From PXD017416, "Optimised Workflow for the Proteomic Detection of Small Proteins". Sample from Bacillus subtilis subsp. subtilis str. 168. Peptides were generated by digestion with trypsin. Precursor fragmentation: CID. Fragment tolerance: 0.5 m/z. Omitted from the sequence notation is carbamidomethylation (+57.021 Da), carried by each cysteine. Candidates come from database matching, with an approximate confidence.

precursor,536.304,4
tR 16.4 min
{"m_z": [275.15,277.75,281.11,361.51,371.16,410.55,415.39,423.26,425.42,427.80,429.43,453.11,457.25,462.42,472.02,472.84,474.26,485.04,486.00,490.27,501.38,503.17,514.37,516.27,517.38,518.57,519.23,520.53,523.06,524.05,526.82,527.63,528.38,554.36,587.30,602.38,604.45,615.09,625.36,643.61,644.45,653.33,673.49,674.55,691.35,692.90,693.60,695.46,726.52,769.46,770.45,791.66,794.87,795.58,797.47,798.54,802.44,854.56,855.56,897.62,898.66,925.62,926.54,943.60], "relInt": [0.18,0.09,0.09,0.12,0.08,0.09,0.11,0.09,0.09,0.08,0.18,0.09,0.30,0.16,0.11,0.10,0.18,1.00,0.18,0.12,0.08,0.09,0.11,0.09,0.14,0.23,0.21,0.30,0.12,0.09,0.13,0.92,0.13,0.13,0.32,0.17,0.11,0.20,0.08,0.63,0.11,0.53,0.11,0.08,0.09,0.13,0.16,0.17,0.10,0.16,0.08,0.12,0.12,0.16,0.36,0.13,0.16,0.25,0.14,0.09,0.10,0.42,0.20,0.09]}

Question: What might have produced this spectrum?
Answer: ANM[+15.9949]TKPVVGFIGGKTAPPGKR
How sure: 0.98
Next best: none

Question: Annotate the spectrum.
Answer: {"485.04": "y10²⁺", "527.63": "y16³⁺", "643.61": "y13²⁺", "653.33": "y19³⁺", "457.25": "y4", "854.56": "y8", "615.09": "y12²⁺", "429.43": "b8²⁺ or y13³⁺", "855.56": "y8 isotope", "692.90": "y14²⁺", "554.36": "y5", "794.87": "b16²⁺", "726.52": "y7", "625.36": "y6"}

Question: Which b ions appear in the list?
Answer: b16.

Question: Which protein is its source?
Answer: Succinate--CoA ligase [ADP-forming] subunit alpha (sucD, P80865), residues 224 to 244.

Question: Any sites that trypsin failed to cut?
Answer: Count: 2. Location: after K14 and K20.

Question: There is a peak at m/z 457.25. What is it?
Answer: m/z 457.25 is y4: the last 4 residues (PGKR), charge 1+.